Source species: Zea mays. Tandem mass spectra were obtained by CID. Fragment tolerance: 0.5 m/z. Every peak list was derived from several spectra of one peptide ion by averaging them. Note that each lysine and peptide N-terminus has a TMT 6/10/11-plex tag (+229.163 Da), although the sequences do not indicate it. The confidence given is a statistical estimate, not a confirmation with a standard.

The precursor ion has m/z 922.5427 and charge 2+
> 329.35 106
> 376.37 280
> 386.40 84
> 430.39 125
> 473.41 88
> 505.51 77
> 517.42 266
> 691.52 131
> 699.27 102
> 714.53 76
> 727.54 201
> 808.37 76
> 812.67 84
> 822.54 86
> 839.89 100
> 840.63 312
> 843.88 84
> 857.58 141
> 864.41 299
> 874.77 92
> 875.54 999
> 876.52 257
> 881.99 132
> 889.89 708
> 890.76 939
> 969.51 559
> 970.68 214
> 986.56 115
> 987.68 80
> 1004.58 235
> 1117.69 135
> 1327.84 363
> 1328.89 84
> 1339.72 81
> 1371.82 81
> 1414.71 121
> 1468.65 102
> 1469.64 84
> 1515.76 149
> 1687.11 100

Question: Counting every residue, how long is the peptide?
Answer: It contains 13 residues.

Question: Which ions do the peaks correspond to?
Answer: y1 at 376.37, y2 at 505.51, y4 at 691.52, y6 at 875.54, y7 at 1004.58, y8 at 1117.69, y10 at 1327.84, b1 at 329.35, b2 at 430.39, b3 at 517.42, b5 at 727.54, b6 at 840.63, b7 at 969.51, b11 at 1339.72, y6-H2O at 857.58, y7-H2O at 986.56, b6-H2O at 822.54, y6 13C at 876.52, b7 13C at 970.68, y7-H2O 13C at 987.68, y10 13C at 1328.89

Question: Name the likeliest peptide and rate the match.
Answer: {"VTSPLLEPSSVEK": "99%"}

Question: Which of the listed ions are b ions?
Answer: b1, b2, b3, b5, b6, b7 and b11.